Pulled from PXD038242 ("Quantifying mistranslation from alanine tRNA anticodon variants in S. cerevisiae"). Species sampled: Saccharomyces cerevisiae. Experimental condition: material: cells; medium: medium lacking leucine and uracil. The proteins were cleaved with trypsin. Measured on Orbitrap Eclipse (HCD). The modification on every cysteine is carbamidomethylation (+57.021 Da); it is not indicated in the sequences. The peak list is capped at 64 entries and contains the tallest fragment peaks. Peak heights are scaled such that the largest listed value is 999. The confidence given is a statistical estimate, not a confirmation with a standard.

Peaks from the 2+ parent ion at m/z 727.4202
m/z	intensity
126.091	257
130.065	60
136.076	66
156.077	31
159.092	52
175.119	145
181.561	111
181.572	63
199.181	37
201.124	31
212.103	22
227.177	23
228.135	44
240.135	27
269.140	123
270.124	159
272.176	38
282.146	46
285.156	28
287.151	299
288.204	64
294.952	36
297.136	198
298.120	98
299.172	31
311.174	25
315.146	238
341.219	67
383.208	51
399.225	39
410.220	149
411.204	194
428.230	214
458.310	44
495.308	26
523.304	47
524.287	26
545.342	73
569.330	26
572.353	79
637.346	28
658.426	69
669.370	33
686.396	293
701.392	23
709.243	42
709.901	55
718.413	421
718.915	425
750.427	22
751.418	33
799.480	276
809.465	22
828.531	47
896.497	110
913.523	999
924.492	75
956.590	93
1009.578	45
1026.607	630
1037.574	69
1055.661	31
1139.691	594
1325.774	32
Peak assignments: 126.091 -> Imm-K(ac)-NH3, 159.092 -> Imm-W, 175.119 -> y1, 199.181 -> int. LI-CO, 227.177 -> int. LI, 228.135 -> int. IN, 285.156 -> int. NK[Acetyl], 287.151 -> a2, 288.204 -> y2, 297.136 -> b2-H2O, 298.120 -> b2-NH3, 315.146 -> b2, 341.219 -> int. LIN, 410.220 -> b3-H2O, 411.204 -> b3-NH3, 428.230 -> b3, 458.310 -> y3, 523.304 -> b4-H2O, 524.287 -> b4-NH3, 572.353 -> y4, 637.346 -> b5-H2O, 669.370 -> y5-NH3, 686.396 -> y5, 718.413 -> parent-H2O++, 718.915 -> parent-H2O++ iso1, 750.427 -> b6-H2O, 751.418 -> b6-NH3, 799.480 -> y6, 896.497 -> y7-NH3, 913.523 -> y7, 1009.578 -> y8-NH3, 1026.607 -> y8, 1139.691 -> y9, 1325.774 -> y10
Shortlist: {"QWLINLNNK[Acetyl]IR": "99%"}
Mods: acetylation on K9
Calculated mass: 1452.8201 Da
Precursor mass error: +3.9 ppm
Explained intensity: 80%
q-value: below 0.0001
Species: Saccharomyces cerevisiae
Order not fixed by the main ion series: none